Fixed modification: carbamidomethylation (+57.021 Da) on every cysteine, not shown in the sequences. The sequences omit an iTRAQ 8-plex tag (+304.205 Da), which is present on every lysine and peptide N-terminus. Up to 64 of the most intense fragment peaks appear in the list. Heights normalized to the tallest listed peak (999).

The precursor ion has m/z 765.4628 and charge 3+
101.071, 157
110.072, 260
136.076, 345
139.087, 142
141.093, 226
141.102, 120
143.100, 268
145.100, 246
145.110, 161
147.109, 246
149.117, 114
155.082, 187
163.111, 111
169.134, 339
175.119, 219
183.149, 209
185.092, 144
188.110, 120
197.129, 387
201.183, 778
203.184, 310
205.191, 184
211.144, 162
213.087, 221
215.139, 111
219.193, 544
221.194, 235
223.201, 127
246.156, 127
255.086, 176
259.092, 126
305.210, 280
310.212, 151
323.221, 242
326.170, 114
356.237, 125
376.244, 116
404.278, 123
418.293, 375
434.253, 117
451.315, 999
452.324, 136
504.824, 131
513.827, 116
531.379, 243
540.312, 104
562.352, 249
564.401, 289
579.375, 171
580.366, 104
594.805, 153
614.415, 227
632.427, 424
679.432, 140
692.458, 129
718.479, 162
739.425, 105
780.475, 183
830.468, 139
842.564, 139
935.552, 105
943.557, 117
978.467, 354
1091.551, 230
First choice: LLTPITTLTSEQIQK
Estimated probability: 0.99
Chemical formula: C89[13C]14H180N24[15N]2O31; Monoisotopic mass: 2293.3718 Da; Explained intensity: 24%; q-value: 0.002; From protein: Collagen alpha-3(VI) chain (COL6A3, P12111); Residues: 1404-1418; Observed mass: 2293.367 Da; Order not shown by the fragments: P4-I5, T6-Q12
Peaks accounted for: 101.071 (imm. Q), 305.210 (intact tag), 418.293 (b1), 451.315 (y1), 531.379 (b2), 562.352 (y2-NH3), 579.375 (y2), 614.415 (b3-H2O), 632.427 (b3), 692.458 (y3), 842.564 (b5)

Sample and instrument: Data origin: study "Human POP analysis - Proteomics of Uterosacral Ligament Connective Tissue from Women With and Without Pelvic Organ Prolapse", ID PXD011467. The sample is from Homo sapiens. Experimental condition: material: uterosacral ligament connective tissue. Proteins were subjected to digestion with trypsin. For these measurements the instrument was Q Exactive.